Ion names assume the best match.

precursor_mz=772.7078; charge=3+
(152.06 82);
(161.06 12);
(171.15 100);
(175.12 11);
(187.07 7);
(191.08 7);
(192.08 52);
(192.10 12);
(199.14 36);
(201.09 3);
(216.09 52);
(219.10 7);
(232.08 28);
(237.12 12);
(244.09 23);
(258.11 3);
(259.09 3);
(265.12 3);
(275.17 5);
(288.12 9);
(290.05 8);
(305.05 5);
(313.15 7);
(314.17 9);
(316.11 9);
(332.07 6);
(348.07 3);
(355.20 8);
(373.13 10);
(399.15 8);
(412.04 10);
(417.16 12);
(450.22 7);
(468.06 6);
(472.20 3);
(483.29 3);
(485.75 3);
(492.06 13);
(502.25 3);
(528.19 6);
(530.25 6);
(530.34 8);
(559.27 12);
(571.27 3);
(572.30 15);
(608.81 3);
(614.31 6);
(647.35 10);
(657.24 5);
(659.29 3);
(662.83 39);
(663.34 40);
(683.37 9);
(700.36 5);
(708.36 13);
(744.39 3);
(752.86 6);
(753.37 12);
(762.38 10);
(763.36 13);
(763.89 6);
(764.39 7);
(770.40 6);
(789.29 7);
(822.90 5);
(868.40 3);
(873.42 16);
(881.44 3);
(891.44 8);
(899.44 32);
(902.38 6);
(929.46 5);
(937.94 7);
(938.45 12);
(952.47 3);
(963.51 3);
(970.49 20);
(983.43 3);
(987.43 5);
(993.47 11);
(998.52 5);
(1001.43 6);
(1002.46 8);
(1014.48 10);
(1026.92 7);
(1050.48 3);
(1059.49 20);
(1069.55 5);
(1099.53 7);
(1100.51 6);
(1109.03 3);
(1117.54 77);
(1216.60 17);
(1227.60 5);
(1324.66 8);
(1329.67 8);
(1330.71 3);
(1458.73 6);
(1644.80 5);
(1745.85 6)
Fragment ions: 219.10 y2 +AE, 763.36 y7, 891.44 y8 +K, 1117.54 y10 +PE, 559.27 y10^2+, 1216.60 y11 +V, 608.81 y11^2+, 1329.67 y12 +I, 1458.73 y13 +E, 1644.80 y15 +GE, 822.90 y15^2+, 1745.85 y16 +T, 873.42 y16^2+, 937.94 y17^2+ +E, 1059.49 y19^2+ +DQ, 1109.03 y20^2+ +V, 199.14 b2 +VV, 314.17 b3 +D, 571.27 b5 +QE, 987.43 b9, 1100.51 b10 +I, 201.09 y2-H2O, 417.16 y4-H2O, 1002.46 y9-H2O, 1099.53 y10-H2O, 993.47 y18-NH3^2+, 1050.48 y19-H2O^2+, 171.15 a2, 288.12 internal ETG, 355.20 internal PEK, 373.13 internal DQE, 472.20 internal VDQE, 483.29 internal PEKK, 683.37 internal PEKKEA
Plausible peptides:
  VVDQETGEEIVPEKKEASEAE [almost certain]
Modified residues: none
Elemental formula: C97H158N24O41
Monoisotopic mass: 2315.1016 Da
Precursor error: -0.0 ppm
Intensity explained: 38%
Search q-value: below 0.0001
Protein match: Polyribonucleotide nucleotidyltransferase (pnp, Q5LN23)
Residues: 694-714
Organism: Ruegeria pomeroyi
Observed mass: 2315.102 Da
Residues whose order the peaks leave open: G7-E8, P12-E13, K15-E19, A20-E21

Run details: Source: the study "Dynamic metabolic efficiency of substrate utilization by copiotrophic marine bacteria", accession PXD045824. Species in the dataset: Alteromonas macleodii and Ruegeria pomeroyi DSS-3. The protease used was trypsin. Mass spectrometer used: Orbitrap Fusion.